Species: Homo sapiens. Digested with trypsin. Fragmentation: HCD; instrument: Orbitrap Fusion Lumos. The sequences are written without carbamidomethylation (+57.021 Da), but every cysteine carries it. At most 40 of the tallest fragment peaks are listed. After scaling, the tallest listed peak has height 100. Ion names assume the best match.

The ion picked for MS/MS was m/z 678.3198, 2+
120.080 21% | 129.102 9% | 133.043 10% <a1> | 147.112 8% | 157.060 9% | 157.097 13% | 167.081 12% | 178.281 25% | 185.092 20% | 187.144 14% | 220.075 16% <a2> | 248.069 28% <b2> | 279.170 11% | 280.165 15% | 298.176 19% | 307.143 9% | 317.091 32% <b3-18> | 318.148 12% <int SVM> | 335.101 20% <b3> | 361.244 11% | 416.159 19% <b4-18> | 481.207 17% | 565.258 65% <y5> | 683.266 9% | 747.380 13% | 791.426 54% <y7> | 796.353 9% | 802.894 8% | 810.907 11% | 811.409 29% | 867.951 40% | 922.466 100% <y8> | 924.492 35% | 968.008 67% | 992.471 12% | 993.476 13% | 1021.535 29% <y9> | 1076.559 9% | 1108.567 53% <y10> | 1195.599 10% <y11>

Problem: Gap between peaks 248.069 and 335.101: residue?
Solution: The distance between the peaks is 87.032, which fits the residue mass of serine (S), 87.032.

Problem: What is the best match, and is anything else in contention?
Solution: CSSVMLLGMMAR (confident, 99%)

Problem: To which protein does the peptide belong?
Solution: Condensin complex subunit 1 (NCAPD2, Q15021), residues 772 to 783.

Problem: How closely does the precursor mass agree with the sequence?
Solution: We calculate m/z 678.3188, so the error is +1.5 ppm.